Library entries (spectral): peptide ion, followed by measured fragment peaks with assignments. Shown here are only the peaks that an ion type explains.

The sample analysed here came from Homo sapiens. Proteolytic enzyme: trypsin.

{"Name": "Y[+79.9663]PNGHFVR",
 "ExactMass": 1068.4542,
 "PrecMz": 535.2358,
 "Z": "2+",
 "mz": [274.1878,313.0988,341.0916,413.7203,421.2587,438.1022,448.1779,526.2302,558.3151,615.3390,649.2202,712.3621,729.3785,779.2587,796.2805,809.4073,826.4284,1069.4637],
 "intensity": [24,30,56,310,122,19,19,201,90,215,43,55,268,22,37,87,61,999],
 "annotation": ["y(2)","a(2)","b(2)","y(7)++","y(3)","b(3)-NH3","b(7)++","prec-H2O++","y(4)","y(5)","b(5)","y(6)-NH3","y(6)","b(6)-NH3","b(6)","y(7)-NH3","y(7)","prec"]}
Confidence in the match: 99%

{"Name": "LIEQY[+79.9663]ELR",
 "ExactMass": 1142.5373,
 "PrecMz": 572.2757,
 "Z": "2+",
 "mz": [288.2031,356.2172,394.6743,417.2405,450.1877,459.1909,484.2760,563.2667,630.1804,660.2754,727.3023,788.3342,838.3311,899.3654,917.3763,1030.4590],
 "intensity": [50,31,64,40,213,58,27,38,27,442,23,595,31,666,999,505],
 "annotation": ["y(2)","b(3)","y(5)++","y(3)","y(6)-H2O++","y(6)++","b(4)","prec-H2O++","int. EQY[+79.9663]E","y(4)","b(5)","y(5)","b(6)-H2O","y(6)-H2O","y(6)","y(7)"]}
Confidence in the match: 99%

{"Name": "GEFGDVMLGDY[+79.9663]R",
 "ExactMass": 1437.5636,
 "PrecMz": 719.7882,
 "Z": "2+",
 "mz": [334.1365,506.1870,590.1988,605.2567,626.7543,703.2836,736.2993,834.3179,849.3798,933.3828,1048.4137],
 "intensity": [89,81,663,300,535,832,170,999,99,456,81],
 "annotation": ["b(3)","b(5)","y(4)","b(6)","y(10)++","y(5)","b(7)","y(6)","b(8)","y(7)","y(8)"]}
Confidence in the match: 99%